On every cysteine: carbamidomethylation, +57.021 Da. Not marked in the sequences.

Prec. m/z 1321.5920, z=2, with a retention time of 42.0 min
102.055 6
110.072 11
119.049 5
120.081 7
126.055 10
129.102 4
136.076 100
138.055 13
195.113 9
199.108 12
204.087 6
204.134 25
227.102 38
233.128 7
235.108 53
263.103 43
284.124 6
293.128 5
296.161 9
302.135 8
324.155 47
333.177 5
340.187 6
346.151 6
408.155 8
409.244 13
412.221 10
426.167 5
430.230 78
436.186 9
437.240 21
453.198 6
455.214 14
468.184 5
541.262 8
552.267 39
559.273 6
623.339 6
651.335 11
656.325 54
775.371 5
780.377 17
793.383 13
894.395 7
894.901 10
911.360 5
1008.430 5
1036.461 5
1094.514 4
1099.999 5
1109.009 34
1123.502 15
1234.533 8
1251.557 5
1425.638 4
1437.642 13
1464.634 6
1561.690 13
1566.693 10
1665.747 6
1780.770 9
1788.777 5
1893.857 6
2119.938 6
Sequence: DFYPPEIDVEWQSNEHPEPEGK, probability 99%
Chemical formula: C119H164N28O41; Theoretical neutral mass: 2641.1609 Da; Mass error: +3.2 ppm; Matched intensity: 82%; From protein: Immunoglobulin heavy constant mu (IGHM, H9GZQ9); Protein positions: 378-399; Order taken from the database: D1-F2, P5-E6, N14-E15, G21-K22
Fragment assignments:
102.055 6 imm E
110.072 11 imm H
119.049 5 ?
120.081 7 imm F
126.055 10 ?
129.102 4 y1-H2O
136.076 100 imm Y
138.055 13 ?
195.113 9 internal PP
199.108 12 internal PE-CO
204.087 6 ?
204.134 25 y2
227.102 38 internal PE
233.128 7 ?
235.108 53 a2
263.103 43 b2
284.124 6 internal PEG
293.128 5 ?
296.161 9 ?
302.135 8 ?
324.155 47 internal PPE
333.177 5 y3
340.187 6 internal PEI
346.151 6 ?
408.155 8 b3-H2O
409.244 13 ?
412.221 10 y4-H2O
426.167 5 b3
430.230 78 y4
436.186 9 ?
437.240 21 internal PPEI
453.198 6 internal PEPE
455.214 14 internal PEID
468.184 5 internal SNEH
541.262 8 y5-H2O
552.267 39 internal PPEID
559.273 6 y5
623.339 6 ?
651.335 11 internal PPEIDV
656.325 54 y6
775.371 5 y7-H2O
780.377 17 ?
793.383 13 y7
894.395 7 ?
894.901 10 ?
911.360 5 ?
1008.430 5 ?
1036.461 5 y9
1094.514 4 ?
1099.999 5 y19-H2O²⁺
1109.009 34 y19²⁺
1123.502 15 y10
1234.533 8 y11-NH3
1251.557 5 y11
1425.638 4 ?
1437.642 13 y12
1464.634 6 ?
1561.690 13 ?
1566.693 10 y13
1665.747 6 y14
1780.770 9 y15
1788.777 5 ?
1893.857 6 y16
2119.938 6 y18

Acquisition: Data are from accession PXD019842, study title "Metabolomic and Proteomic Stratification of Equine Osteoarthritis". The sample was prepared from Equus caballus. Conditions of this sample: material: synovial fluid; extract: native (no depletion). Enzyme used for proteolysis: trypsin. Which instrument? Q Exactive.